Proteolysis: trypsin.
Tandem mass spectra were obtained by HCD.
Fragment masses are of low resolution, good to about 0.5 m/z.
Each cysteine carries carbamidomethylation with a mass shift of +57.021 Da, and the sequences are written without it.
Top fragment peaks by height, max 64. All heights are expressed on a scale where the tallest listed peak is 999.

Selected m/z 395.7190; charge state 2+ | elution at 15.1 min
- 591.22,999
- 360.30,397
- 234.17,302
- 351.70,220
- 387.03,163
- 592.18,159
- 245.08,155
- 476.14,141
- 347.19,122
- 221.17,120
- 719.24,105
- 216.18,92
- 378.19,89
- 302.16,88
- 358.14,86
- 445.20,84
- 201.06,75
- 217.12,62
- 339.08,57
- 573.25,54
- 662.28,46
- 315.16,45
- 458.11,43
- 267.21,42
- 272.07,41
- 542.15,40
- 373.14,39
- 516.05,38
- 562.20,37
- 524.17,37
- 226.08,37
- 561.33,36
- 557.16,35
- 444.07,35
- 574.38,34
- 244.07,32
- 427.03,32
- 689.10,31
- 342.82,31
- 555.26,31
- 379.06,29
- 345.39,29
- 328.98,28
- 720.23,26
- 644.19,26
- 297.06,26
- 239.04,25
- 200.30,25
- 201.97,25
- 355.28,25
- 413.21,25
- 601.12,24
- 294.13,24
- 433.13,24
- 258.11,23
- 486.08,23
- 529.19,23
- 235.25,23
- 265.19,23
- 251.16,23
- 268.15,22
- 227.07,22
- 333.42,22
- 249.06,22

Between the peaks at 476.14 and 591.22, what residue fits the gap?
The distance between the peaks is 115.08, which fits the residue mass of aspartate (D), 115.03.

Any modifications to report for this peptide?
No, there is none to report.

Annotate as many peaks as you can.
216.18  y_2-H2O
234.17  y_2
297.06  b_3-H2O
315.16  b_3
347.19  y_3
360.30  y_6^2
444.07  b_4
476.14  y_4
557.16  b_5
573.25  y_5-H2O
591.22  y_5
592.18  y_5+i
644.19  b_6
719.24  y_6
720.23  y_6+i

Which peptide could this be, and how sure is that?
AKDELSK (prob. 99%)

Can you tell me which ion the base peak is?
The ion at m/z 591.22 is y_5, corresponding to the last 5 residues (DELSK), charge 1+.